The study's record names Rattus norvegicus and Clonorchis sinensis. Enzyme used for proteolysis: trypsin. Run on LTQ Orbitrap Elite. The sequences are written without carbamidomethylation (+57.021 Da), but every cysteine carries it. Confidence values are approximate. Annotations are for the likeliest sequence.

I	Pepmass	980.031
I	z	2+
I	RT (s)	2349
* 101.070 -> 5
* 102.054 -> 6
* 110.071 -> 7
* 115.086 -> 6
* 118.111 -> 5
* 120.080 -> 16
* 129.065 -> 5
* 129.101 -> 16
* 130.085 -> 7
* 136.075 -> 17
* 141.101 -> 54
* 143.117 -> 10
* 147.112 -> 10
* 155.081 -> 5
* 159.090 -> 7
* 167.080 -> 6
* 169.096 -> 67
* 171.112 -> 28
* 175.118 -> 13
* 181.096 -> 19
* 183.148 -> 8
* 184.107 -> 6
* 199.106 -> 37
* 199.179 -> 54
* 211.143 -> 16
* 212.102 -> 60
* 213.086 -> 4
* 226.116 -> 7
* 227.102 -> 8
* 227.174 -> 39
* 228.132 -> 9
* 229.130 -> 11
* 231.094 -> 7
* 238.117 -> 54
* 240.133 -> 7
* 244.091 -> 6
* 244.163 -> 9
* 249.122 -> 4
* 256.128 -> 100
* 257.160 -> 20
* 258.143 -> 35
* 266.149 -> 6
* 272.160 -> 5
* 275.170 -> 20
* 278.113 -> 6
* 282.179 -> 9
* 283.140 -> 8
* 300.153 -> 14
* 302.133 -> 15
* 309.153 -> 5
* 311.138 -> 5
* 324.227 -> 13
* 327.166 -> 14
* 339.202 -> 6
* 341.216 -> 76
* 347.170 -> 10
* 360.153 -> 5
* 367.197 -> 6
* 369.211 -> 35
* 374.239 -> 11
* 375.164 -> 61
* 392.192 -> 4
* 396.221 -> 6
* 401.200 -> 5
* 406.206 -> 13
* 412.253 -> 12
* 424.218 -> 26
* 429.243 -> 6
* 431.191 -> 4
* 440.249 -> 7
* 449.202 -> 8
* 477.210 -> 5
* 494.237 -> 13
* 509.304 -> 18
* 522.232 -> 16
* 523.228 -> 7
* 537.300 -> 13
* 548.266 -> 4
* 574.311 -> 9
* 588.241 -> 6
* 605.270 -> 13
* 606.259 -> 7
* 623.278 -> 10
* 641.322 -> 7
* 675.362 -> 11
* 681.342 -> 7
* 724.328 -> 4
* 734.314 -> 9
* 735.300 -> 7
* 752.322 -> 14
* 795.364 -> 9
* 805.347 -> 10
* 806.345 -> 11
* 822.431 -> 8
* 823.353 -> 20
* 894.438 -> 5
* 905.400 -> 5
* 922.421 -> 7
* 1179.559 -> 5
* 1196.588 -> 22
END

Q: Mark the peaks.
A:
101.07	Q immonium
102.05	E immonium
120.08	F immonium
129.10	y1-H2O
130.09	y1-NH3
136.08	Y immonium
147.11	y1
199.18	a2
227.17	b2
257.16	y2-H2O
258.14	y2-NH3
275.17	y2
324.23	b3
374.24	y3
574.31	y5
675.36	y6
822.43	y7
1179.56	y10-NH3
1196.59	y10

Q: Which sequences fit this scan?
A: LLPAPTGIPNYFTEAVQK (99%)